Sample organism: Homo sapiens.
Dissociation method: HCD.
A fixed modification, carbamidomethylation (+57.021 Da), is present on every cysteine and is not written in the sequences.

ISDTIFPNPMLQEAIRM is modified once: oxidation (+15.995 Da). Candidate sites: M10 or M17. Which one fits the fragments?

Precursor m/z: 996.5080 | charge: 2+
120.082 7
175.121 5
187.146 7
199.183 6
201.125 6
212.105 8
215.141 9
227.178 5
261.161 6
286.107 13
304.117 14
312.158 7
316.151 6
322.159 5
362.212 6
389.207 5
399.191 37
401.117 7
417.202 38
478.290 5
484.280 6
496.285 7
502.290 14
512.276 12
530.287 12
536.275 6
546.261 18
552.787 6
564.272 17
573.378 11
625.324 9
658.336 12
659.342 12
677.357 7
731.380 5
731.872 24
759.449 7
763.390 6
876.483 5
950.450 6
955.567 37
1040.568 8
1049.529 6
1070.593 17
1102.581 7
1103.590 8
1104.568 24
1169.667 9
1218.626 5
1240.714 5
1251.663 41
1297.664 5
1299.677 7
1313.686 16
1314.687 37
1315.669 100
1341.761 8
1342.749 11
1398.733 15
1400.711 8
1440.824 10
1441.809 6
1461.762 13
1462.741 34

Ion evidence (y2 at 322.159 and y6 at 763.390) fits M17, not M10. Localized to M17: ISDTIFPNPMLQEAIRM[+15.9949].

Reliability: confident
Peak annotations: 1315.669 is y11, 1251.663 is y11-CH4SO, 417.202 is b4, 399.191 is b4-H2O, 1462.741 is y12, 731.872 is y12^2+, 1104.568 is y9, 1398.733 is y12-CH4SO, 304.117 is internal SDT, 502.290 is a5, 286.107 is internal SDT-H2O, 512.276 is b5-H2O, 530.287 is b5, 659.342 is b6-H2O, 658.336 is y11^2+, 215.141 is internal TI, 1040.568 is y9-CH4SO, 212.105 is internal PN, 677.357 is b6, 187.146 is internal TI-CO, 120.082 is immonium F, 316.151 is b3, 763.390 is y6, 201.125 is b2, 261.161 is internal IF, 552.787 is y9^2+, 362.212 is internal TIF, 389.207 is a4, 322.159 is y2, 1297.664 is y11-H2O